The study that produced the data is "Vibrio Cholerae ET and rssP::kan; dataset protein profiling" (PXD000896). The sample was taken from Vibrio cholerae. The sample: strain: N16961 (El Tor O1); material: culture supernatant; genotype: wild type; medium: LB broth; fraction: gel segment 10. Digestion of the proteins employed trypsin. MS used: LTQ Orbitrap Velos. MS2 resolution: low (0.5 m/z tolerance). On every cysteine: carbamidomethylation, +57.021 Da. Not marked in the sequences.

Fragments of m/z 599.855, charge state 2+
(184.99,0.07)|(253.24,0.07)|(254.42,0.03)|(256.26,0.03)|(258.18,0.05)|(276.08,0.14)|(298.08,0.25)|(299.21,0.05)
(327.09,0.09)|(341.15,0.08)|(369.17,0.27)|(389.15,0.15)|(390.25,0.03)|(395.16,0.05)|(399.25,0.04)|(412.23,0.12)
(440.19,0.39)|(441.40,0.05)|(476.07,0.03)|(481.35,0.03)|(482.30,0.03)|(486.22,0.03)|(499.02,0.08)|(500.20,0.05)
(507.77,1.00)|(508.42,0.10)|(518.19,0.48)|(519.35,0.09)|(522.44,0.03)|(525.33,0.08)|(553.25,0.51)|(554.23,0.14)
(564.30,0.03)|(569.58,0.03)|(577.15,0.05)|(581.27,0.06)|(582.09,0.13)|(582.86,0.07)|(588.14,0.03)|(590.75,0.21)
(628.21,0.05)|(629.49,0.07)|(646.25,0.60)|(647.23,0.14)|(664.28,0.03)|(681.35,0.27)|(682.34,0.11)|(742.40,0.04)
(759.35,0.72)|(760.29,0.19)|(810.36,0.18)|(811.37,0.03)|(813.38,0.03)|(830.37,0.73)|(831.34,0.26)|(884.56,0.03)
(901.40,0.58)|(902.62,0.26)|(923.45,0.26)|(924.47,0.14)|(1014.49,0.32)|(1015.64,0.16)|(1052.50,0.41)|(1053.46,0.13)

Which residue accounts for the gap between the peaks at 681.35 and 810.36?
The residue mass of glutamate (E) is 129.04, which matches the gap of 129.01.

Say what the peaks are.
{"b2": 184.99, "y2": 276.08, "b3": 298.08, "a4": 341.15, "b4": 369.17, "y3": 389.15, "y3 isotope": 390.25, "a5": 412.23, "b5": 440.19, "y9++": 507.77, "y4": 518.19, "y4 isotope": 519.35, "a6": 525.33, "b6": 553.25, "b6 isotope": 554.23, "y10++": 564.30, "parent-H2O++": 590.75, "y5-H2O": 628.21, "y5": 646.25, "y5 isotope": 647.23, "b7-NH3": 664.28, "b7": 681.35, "b7 isotope": 682.34, "y6-NH3": 742.40, "y6": 759.35, "y6 isotope": 760.29, "b8": 810.36, "b8 isotope": 811.37, "y7-NH3": 813.38, "y7": 830.37, "y7 isotope": 831.34, "y8": 901.40, "b9": 923.45, "b9 isotope": 924.47, "y9": 1014.49, "y9 isotope": 1015.64, "b10": 1052.50, "b10 isotope": 1053.46}

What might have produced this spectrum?
ALLAALQEIEK
Probability correct: 99%

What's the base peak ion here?
m/z 507.77 corresponds to y9++, i.e. the last 9 residues (LAALQEIEK), charge 2+.

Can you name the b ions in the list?
b2, b3, b4, b5, b6, b7, b8, b9 and b10.